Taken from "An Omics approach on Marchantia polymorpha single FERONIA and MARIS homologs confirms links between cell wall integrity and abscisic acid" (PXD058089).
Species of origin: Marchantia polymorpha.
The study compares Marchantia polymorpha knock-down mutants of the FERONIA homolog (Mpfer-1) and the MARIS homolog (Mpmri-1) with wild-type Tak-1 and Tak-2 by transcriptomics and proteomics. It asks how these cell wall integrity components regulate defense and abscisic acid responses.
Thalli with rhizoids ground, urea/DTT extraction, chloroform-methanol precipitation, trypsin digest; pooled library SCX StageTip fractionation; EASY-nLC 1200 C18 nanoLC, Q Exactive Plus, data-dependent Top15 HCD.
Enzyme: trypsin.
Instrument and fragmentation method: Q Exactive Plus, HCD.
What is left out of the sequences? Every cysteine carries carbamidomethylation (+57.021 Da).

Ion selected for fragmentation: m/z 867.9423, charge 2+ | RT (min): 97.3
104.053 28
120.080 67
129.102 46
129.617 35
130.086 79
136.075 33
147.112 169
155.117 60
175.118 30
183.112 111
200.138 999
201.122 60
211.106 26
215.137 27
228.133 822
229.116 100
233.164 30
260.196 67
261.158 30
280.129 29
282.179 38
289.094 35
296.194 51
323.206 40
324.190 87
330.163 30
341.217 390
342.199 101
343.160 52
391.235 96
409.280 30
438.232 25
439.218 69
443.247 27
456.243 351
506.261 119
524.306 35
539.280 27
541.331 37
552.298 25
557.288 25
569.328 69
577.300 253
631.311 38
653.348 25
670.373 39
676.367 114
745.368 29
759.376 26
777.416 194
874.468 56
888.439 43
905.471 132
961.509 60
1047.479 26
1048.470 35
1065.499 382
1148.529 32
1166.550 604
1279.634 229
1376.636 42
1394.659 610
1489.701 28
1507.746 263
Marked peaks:
147.112 y1
260.196 y2
391.235 y3
506.261 y4
577.300 y5
676.367 y6
777.416 y7
905.471 y8
1065.499 y9
1166.550 y10
1279.634 y11
1394.659 y12
1507.746 y13
228.133 b2
341.217 b3
456.243 b4
569.328 b5
670.373 b6
129.102 y1-H2O
130.086 y1-NH3
888.439 y8-NH3
1048.470 y9-NH3
1148.529 y10-H2O
631.311 y11-H2O++
1376.636 y12-H2O
745.368 y13-H2O++
211.106 b2-NH3
323.206 b3-H2O
324.190 b3-NH3
438.232 b4-H2O
439.218 b4-NH3
552.298 b5-NH3
653.348 b6-NH3
200.138 a2
541.331 a5
183.112 internal TV-H2O
201.122 internal TV
215.137 internal LT
229.116 internal LD
289.094 internal CQ
330.163 internal DLT
342.199 internal LLD
443.247 internal LDLT
104.053 Imm-M
Rank 1: NLLDLTCQTVADMIK 0.99
Modified residues: only the fixed ones
Chemical formula: C73H127N19O25S2
Calculated mass: 1733.8692 Da
Precursor error: +0.5 ppm
Bonds covered: 13 of 14
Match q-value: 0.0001
Residues the ladder does not order: N1-L2